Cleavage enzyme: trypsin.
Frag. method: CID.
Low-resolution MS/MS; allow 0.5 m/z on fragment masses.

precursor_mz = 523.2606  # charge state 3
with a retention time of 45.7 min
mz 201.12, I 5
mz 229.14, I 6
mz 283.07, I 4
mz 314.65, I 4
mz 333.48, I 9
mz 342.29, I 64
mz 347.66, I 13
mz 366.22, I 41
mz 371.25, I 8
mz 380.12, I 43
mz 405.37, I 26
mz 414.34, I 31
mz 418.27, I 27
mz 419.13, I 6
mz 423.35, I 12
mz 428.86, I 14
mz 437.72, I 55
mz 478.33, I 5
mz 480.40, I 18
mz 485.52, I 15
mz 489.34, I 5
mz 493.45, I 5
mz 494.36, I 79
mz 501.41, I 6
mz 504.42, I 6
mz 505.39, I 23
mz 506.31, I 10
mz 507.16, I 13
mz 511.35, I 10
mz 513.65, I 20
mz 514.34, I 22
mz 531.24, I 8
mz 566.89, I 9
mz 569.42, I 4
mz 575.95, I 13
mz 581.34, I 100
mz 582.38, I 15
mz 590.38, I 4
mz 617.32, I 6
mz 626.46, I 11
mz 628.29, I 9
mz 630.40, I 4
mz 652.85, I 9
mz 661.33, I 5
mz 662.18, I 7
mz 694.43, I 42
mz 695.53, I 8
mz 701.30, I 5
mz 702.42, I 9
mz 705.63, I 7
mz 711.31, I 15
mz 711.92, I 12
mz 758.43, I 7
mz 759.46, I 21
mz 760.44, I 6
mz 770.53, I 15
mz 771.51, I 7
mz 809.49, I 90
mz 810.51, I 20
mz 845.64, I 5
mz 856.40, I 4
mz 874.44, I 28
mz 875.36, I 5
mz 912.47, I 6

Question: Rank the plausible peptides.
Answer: GTKEDPMDIYTAVK
Posterior probability: 0.99

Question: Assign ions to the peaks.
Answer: y4 at 418.27; y5 at 581.34; y6 at 694.43; y7 at 809.49; y7²⁺ at 405.37; b5 at 531.24; b6 at 628.29; b6²⁺ at 314.65; b7 at 759.46; b7²⁺ at 380.12; b8 at 874.44; b8²⁺ at 437.72; b9²⁺ at 494.36; b10²⁺ at 575.95; b11²⁺ at 626.46; b13²⁺ at 711.31; y2-NH3 at 229.14; b5-NH3 at 514.34; b8-H2O at 856.40; b8-H2O²⁺ at 428.86; b10-H2O²⁺ at 566.89; b11-H2O²⁺ at 617.32; b12-H2O²⁺ at 652.85; b13-H2O²⁺ at 702.42; y4 isotope at 419.13; y5 isotope at 582.38; y6 isotope at 695.53; b7 isotope at 760.44; y7 isotope at 810.51; b8 isotope at 875.36

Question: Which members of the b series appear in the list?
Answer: b5, b6, b7, b8, b9, b10, b11 and b13.

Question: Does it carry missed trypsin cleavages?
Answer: Missed after K3; count 1.

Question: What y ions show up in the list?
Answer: y4, y5, y6 and y7.

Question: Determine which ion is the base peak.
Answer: The ion observed at m/z 581.34 is y5. It represents the last 5 residues (YTAVK), charge 1+.